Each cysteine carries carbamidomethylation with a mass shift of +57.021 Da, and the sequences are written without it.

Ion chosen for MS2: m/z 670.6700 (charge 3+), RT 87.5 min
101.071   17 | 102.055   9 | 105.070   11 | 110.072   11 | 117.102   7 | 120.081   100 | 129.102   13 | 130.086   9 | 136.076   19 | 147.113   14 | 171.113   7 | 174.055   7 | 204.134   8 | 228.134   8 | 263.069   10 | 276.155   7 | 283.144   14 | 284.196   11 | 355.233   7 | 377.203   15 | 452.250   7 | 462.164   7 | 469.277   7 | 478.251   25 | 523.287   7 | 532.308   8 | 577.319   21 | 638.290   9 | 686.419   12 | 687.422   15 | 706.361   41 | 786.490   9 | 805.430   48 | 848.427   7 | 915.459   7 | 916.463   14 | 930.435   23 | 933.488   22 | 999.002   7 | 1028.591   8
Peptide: LGIANAQM[+15.9949]DFQVEVTTEK - 90%
PTMs: oxidation on M8
Formula: C86H140N22O31S
Calculated monoisotopic mass: 2008.9776 Da
Error: +5.3 ppm
Cleavages seen: 13 of 17
Taxon: Homo sapiens
Stretches of unproven order: L1-G2, A6-D9
Annotation: 147.113: y1, 276.155: y2, 377.203: y3, 478.251: y4, 577.319: y5, 706.361: y6, 805.430: y7, 933.488: y8, 171.113: b2, 284.196: b3, 355.233: b4, 469.277: b5, 930.435: b9, 129.102: y1-H2O, 130.086: y1-NH3, 916.463: y8-NH3, 452.250: b5-NH3, 523.287: b6-NH3, 228.134: internal QV, 263.069: internal M[+15.9949]D, 462.164: internal AQM[+15.9949]D, 101.071: imm. Q, 102.055: imm. E, 120.081: imm. F

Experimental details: Biological source: Homo sapiens. Conditions of this sample: extract: depleted plasma, basic reversed-phase peptide fraction; fraction: 6. The digesting enzyme was trypsin. Peptide fragmentation: HCD.